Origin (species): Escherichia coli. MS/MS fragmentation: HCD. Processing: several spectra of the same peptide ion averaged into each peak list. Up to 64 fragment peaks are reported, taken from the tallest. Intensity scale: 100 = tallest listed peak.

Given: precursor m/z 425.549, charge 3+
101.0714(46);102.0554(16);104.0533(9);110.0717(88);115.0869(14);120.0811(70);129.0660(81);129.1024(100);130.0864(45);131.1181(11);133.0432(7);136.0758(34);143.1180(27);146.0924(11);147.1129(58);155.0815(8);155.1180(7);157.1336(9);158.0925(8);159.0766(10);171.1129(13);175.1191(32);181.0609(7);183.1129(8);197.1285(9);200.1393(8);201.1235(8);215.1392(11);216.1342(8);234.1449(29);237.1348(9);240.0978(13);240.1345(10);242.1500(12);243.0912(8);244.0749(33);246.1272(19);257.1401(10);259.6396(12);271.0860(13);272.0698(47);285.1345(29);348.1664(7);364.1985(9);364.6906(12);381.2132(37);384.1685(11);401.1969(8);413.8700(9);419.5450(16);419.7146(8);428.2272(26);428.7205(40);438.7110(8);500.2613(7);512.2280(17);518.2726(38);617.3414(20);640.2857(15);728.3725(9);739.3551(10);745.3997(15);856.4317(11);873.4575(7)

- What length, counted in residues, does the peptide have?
  10 residues.

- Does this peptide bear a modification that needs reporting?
  Yes, carbamidomethylation on C2.

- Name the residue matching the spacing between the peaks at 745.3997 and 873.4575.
  A residue mass of 128.0586, that of glutamine (Q), matches the observed gap of 128.0578.

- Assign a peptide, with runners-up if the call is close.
  QC(cam)IQQVHFSK
Confidence in the match: very high
Runners-up: none

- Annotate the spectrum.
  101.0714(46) [a1];102.0554(16) [?];104.0533(9) [?];110.0717(88) [imm H];115.0869(14) [?];120.0811(70) [imm F];129.0660(81) [?];129.1024(100) [y1-H2O];130.0864(45) [y1-NH3];131.1181(11) [?];133.0432(7) [imm C(cam)];136.0758(34) [?];143.1180(27) [?];146.0924(11) [?];147.1129(58) [y1];155.0815(8) [?];155.1180(7) [?];157.1336(9) [?];158.0925(8) [?];159.0766(10) [?];171.1129(13) [?];175.1191(32) [?];181.0609(7) [?];183.1129(8) [?];197.1285(9) [?];200.1393(8) [?];201.1235(8) [?];215.1392(11) [?];216.1342(8) [y2-H2O];234.1449(29) [y2];237.1348(9) [internal-VH];240.0978(13) [?];240.1345(10) [?];242.1500(12) [internal-IQ];243.0912(8) [?];244.0749(33) [?];246.1272(19) [?];257.1401(10) [internal-HF-CO];259.6396(12) [y4 2+];271.0860(13) [b2-H2O];272.0698(47) [b2-NH3];285.1345(29) [internal-HF];348.1664(7) [?];364.1985(9) [?];364.6906(12) [y6-NH3 2+];381.2132(37) [y3];384.1685(11) [b3-H2O];401.1969(8) [?];413.8700(9) [?];419.5450(16) [precursor-H2O 3+];419.7146(8) [?];428.2272(26) [y7-H2O 2+];428.7205(40) [y7-NH3 2+];438.7110(8) [b7-H2O 2+];500.2613(7) [y4-H2O];512.2280(17) [b4-H2O];518.2726(38) [y4];617.3414(20) [y5];640.2857(15) [b5-H2O];728.3725(9) [y6-NH3];739.3551(10) [b6-H2O];745.3997(15) [y6];856.4317(11) [y7-NH3];873.4575(7) [y7]

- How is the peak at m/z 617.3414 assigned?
  What appears at m/z 617.3414 is y5, namely the last 5 residues (VHFSK), charge 1+.

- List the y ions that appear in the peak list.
  y1, y2, y3, y4, y5, y6 and y7.

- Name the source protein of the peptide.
  Uncharacterized HTH-type transcriptional regulator YciT (yciT, P76034), residues 153 to 162.